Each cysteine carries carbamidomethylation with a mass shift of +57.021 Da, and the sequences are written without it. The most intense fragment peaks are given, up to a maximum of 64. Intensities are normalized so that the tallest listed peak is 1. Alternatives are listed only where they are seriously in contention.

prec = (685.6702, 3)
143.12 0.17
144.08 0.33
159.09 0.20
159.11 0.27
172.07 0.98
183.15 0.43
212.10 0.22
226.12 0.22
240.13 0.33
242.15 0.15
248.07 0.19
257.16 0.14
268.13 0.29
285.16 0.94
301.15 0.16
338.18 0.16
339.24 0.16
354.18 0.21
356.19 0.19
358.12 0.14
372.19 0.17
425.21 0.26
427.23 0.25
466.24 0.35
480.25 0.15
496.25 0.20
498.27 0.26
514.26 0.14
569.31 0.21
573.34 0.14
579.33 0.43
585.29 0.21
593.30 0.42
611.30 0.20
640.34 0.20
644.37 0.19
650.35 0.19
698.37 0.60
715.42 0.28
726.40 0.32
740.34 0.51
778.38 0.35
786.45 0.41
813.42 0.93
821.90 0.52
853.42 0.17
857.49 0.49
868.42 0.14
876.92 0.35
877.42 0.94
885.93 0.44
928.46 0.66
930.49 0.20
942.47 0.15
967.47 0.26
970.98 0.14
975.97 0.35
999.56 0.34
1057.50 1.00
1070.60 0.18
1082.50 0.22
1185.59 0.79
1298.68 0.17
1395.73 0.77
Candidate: NGLQSCPIKEDSFLQRY 0.99
PTMs: only the fixed ones | Calculated monoisotopic mass: 2053.9891 Da | Matched intensity: 59% | Source protein: Epidermal growth factor receptor (EGFR, P00533) | Location: 1053-1069 | Residues the ladder does not order: R16-Y17
Explained peaks: a2+ 144.08, b2+ 172.07, int LQ 242.15, int SC 248.07, a3+ 257.16, b3-NH3+ 268.13, b3+ 285.16, y2+ 338.18, int PIK 339.24, y3+ 466.24, y4+ 579.33, y9++ 593.30, y11++ 698.37, y5+ 726.40, y12++ 778.38, y6+ 813.42, y13++ 821.90, y14-H2O++ 876.92, y14-NH3++ 877.42, y14++ 885.93, y7+ 928.46, y15++ 942.47, y16++ 970.98, y8+ 1057.50, y9+ 1185.59, y10+ 1298.68, y11+ 1395.73

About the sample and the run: In terms of species, the sample is from Homo sapiens. Sample conditions: material: cells; genotype: wild type EGFR; extract: EGFR immunoprecipitate; method: AP-MS, Q Exactive. Fragmentation type: HCD.